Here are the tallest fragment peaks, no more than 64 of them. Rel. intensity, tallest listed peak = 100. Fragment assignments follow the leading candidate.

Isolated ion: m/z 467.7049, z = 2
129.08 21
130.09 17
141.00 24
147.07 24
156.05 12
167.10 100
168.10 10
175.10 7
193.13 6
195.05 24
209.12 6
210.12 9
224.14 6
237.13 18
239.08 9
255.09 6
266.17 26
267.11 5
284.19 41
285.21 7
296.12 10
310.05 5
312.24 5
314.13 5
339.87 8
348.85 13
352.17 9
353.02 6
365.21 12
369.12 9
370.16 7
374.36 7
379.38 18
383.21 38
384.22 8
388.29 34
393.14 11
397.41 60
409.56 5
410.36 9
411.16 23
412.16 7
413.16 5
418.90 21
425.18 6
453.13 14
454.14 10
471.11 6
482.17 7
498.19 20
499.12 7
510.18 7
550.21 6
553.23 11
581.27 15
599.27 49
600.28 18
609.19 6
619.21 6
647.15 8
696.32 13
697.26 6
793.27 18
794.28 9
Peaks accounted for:
129.08,y1-H2O
141.00,b2-H3PO4
147.07,y1
239.08,b2
266.17,y2-H2O
284.19,y2
348.85,y6++
365.21,y3-H2O
383.21,y3
384.22,y3 iso1
418.90,parent-H3PO4++
498.19,y4
499.12,y4 iso1
553.23,b6-H3PO4
581.27,y5-H2O
599.27,y5
600.28,y5 iso1
696.32,y6
697.26,y6 iso1
Possible identities:
1) AS(ph)PTDVHK | 99%
Formula: C36H60N11O16P
Backbone bonds with an ion: 6 of 7
Precursor neutral mass: 933.395 Da

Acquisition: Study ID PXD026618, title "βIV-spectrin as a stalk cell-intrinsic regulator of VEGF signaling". Sample source (organism): Mus musculus. Conditions of this sample: material: endothelial cells; extract: phosphopeptide enrichment, TiO2. Run on Orbitrap Fusion Lumos. Fragments were measured at unit resolution, so match them within 0.5 m/z.